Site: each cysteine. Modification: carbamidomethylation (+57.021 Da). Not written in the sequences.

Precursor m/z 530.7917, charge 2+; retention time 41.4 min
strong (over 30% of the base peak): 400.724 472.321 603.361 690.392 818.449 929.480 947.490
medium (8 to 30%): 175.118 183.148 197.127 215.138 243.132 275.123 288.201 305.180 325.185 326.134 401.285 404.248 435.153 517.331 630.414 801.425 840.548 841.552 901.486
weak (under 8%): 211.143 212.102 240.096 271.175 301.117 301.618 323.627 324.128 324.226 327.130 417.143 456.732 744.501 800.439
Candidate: LT[Formyl]QSMAIIR
Confidence: moderate
Not ruled out: [Formyl]-LTQSMAIIR (very low)
Protein: Glutathione S-transferase class-mu 26 kDa isozyme (P08515)
Location: 65-73
Species: Schistosoma japonicum
Precursor neutral mass: 1059.569 Da
Ion assignments (best match):
175.12	y1
288.20	y2
401.29	y3
472.32	y4
603.36	y5
690.39	y6
818.45	y7
947.49	y8
243.13	b2
271.18	y2-NH3
800.44	y7-H2O
801.43	y7-NH3
400.72	y7-H2O++
929.48	y8-H2O
215.14	a2

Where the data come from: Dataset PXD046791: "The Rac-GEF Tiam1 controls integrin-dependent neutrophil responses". The sample was obtained from Mus musculus. Sample details: material: neutrophils; treatment: fMLP; bait GST-Rac1-G15A; extract: GST-Rac1-G15A pull-down, high-pH reversed-phase fractions. The digesting enzyme was trypsin. Recorded with HCD fragmentation (instrument: Orbitrap Fusion Lumos).